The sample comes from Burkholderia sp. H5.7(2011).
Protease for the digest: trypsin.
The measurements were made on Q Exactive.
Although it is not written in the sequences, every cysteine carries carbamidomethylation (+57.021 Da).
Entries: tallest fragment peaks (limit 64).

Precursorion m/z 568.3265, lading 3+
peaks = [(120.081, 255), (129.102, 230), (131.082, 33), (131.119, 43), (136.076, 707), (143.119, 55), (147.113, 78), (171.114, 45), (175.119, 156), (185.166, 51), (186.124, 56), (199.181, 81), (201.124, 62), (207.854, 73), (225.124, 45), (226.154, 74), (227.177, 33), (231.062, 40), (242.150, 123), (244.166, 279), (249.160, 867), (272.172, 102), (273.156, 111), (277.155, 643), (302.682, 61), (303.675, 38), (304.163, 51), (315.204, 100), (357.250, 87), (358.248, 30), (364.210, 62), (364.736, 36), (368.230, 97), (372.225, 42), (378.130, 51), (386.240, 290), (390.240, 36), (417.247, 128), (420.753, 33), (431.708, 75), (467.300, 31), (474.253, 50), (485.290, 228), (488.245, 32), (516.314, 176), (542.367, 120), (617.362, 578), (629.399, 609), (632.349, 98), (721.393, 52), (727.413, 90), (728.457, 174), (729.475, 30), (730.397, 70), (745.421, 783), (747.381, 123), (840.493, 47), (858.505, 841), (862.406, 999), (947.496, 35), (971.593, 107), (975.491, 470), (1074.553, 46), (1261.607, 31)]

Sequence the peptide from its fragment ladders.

Precursor: m/z 568.3265; charge: 3+; neutral mass: 1701.958 Da.

Starting from water plus a proton (19.018), the y series reads from the C-terminus:
y1 147.113: +128.095 = K
y2 244.166: +97.053 = P
y3 357.250: +113.084 = L/I
y5 542.367: +185.117 = possibly G + K
y6 629.399: +87.032 = S
y7 728.457: +99.058 = V
The whole peptide (MH+) lies 974.51 above the last y ion, matching a gap, left open

b series | from N-terminus | start H+ (1.007):
b(n) 485.290: +484.283 = a gap, left open
b(n) 632.349: +147.059 = F
b(n) 747.381: +115.032 = D
b(n) 862.406: +115.025 = D
b(n) 975.491: +113.085 = L/I
b(n) 1074.553: +99.062 = V

So far the sequence reads <484.283>FDDLVS<185.117>LPK, with masses in place of the unread parts. Leu and Ile weigh the same, so both are written L.

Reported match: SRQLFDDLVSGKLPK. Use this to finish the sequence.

- SRQL: calculated 484.276, observed 484.283
- GK: calculated 185.116, observed 185.117
The whole peptide comes to 1701.941 Da, against 1701.958 measured.

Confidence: 99%
Peak labels: imm. F (120.081), y1-18 (129.102), y1 (147.113), y2-18 (226.154), y2 (244.166), internal SGK (273.156), y6^2 (315.204), y3 (357.250), y7^2 (364.736), internal VSGK (372.225), internal FDD (378.130), internal SGKL (386.240), b7^2 (431.708), b4 (485.290), b8^2 (488.245), y5 (542.367), y6 (629.399), b5 (632.349), b13-18^2 (721.393), y7 (728.457), b13^2 (730.397), b6 (747.381), b7 (862.406), a8 (947.496), b8 (975.491), b9 (1074.553)